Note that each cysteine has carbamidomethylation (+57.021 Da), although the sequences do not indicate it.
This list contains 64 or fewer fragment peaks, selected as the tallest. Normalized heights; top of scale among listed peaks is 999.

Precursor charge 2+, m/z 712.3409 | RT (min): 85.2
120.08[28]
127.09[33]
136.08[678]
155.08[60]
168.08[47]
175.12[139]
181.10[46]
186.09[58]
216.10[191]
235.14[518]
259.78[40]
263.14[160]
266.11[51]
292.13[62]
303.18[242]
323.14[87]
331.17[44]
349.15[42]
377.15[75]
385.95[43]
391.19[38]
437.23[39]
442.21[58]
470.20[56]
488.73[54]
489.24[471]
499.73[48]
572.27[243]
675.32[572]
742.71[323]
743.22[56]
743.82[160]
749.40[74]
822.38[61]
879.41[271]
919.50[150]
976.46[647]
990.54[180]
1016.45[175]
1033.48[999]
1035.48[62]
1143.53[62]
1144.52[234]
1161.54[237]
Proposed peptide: VYQGPGFWGEQR
Assignment confidence: 0.99
Could also be: none
PTMs: none
Formula: C66H90N18O18
Precursor mass error: -0.6 ppm
Explained intensity: 76%
Bond coverage: 9 of 11
Precursor neutral mass: 1422.667 Da
Stretches of unproven order: V1-Y2, G9-E10
What each peak is:
120.08[28] imm. F
127.09[33] internal-GP-CO
136.08[678] imm. Y
155.08[60] internal-GP
168.08[47] unknown
175.12[139] y1
181.10[46] unknown
186.09[58] internal-QG
216.10[191] unknown
235.14[518] a2
259.78[40] unknown
263.14[160] b2
266.11[51] unknown
292.13[62] internal-YQ
303.18[242] y2
323.14[87] unknown
331.17[44] unknown
349.15[42] unknown
377.15[75] unknown
385.95[43] unknown
391.19[38] b3
437.23[39] unknown
442.21[58] unknown
470.20[56] unknown
488.73[54] y8²⁺
489.24[471] y4
499.73[48] unknown
572.27[243] y10-H2O²⁺
675.32[572] y5
742.71[323] unknown
743.22[56] unknown
743.82[160] unknown
749.40[74] unknown
822.38[61] y6
879.41[271] y7
919.50[150] unknown
976.46[647] y8
990.54[180] unknown
1016.45[175] y9-NH3
1033.48[999] y9
1035.48[62] unknown
1143.53[62] y10-H2O
1144.52[234] y10-NH3
1161.54[237] y10

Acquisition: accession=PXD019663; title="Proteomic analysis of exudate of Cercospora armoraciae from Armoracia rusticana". Species of origin: Cercospora armoraciae. The sample: material: hyphal exudate droplets; medium: potato dextrose agar; time: 20 days growth. Cleavage enzyme: trypsin. Tandem mass spectra were obtained on Orbitrap Fusion Lumos.